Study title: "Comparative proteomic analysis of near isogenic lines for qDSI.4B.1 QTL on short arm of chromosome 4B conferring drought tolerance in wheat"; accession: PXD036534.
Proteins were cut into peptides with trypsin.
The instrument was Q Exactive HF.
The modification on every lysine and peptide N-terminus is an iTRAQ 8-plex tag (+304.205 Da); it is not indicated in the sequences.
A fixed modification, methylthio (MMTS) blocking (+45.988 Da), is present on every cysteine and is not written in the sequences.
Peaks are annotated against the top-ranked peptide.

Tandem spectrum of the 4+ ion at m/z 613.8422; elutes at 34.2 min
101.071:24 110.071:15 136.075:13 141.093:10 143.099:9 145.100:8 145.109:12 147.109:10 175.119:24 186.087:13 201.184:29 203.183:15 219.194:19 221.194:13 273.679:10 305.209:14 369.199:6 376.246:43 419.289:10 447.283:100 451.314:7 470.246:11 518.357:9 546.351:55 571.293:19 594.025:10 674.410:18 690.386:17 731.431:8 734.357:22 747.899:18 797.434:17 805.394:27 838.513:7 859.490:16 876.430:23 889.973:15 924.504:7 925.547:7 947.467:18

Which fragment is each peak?
101.071	immonium Q
110.071	immonium H
136.075	immonium Y
175.119	y1
186.087	internal QG
305.209	intact tag
369.199	y3
376.246	b1
419.289	a2
447.283	b2
470.246	y4
518.357	a3
546.351	b3
571.293	y5
674.410	b4
690.386	y10²⁺
731.431	b5
734.357	y6
747.899	y11²⁺
797.434	y12²⁺
805.394	y7
859.490	b6
876.430	y8
889.973	y14²⁺
947.467	y9

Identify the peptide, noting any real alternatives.
#1 AAVQGQVDKAAAYTTGHR: 99%

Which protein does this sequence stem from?
Uncharacterized protein (CFC21_092747, A0A9R1MUK8), residues 24 to 41; number of other genes with the same peptide: 1.

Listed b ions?
b1, b2, b3, b4, b5 and b6.

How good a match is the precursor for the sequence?
The expected m/z is 613.8434, making the error -1.9 ppm.